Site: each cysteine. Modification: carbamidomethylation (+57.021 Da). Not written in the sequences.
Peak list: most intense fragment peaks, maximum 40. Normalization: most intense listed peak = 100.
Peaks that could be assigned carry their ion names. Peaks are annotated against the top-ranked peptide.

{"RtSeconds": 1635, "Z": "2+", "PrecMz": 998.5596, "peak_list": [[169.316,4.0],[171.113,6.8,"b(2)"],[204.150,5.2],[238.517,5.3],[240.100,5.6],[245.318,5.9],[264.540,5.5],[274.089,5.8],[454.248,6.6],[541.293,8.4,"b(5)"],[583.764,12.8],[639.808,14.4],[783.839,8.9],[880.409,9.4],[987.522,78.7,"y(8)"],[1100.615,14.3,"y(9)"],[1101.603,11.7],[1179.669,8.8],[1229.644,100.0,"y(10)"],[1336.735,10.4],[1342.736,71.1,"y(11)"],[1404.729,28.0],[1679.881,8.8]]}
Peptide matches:
* LGLEQLIEISNQLEQLR (confidence 90%)
Modified residues: none | Elemental formula: C87H150N24O29 | Share of listed intensity explained: 64% | Bonds covered: 6 of 16 | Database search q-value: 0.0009

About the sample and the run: Sample conditions: organism: Helicobacter pylori. The digest was prepared with trypsin.